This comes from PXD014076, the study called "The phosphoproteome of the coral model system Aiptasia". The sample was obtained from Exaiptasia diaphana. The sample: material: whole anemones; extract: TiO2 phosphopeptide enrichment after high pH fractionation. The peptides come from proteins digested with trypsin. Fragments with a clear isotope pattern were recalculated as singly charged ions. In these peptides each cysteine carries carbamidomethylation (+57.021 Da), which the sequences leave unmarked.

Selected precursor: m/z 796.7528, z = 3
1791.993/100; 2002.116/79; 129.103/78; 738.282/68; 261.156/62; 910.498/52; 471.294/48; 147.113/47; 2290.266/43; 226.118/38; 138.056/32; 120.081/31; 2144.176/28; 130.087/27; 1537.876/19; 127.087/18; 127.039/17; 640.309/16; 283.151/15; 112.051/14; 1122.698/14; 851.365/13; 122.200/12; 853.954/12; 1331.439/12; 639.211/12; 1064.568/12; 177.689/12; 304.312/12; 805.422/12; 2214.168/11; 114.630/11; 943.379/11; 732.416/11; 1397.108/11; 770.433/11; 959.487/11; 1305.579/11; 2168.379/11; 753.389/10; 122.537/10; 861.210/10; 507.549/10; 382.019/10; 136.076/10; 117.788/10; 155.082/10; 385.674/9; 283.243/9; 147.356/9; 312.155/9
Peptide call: RGS[Phospho]EEVIGPGGFATLRPIPLNK (0.90)
Modified residues: phosphorylation on S3
Monoisotopic mass: 2387.2362 Da
Precursor mass error: +0.1 ppm
Share of listed intensity explained: 53%
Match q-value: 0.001
Protein match: protein-tyrosine-phosphatase (A0A913YGL6)
Position in protein: 1027-1048
Organism: Exaiptasia diaphana
Measured neutral mass: 2387.237 Da
Order not fixed by the main ion series: R1-E5, G8-F12, A13-I18, P19-L20
Fragment assignments: immonium F 120.081, internal GP-CO 127.087, y1-H2O 129.103, y1-NH3 130.087, y1 147.113, internal GP 155.082, y2 261.156, b3-H3PO4 283.151, y4 471.294, b5 639.211, b6-H3PO4 640.309, y14-NH3^2 732.416, b6 738.282, b7-H3PO4 753.389, b16-H3PO4^2 805.422, b7 851.365, b17-H3PO4^2 853.954, b18-H3PO4^2 910.498, b18^2 959.487, b20^2 1064.568, y10 1122.698, y15 1537.876, b21-H3PO4 2144.176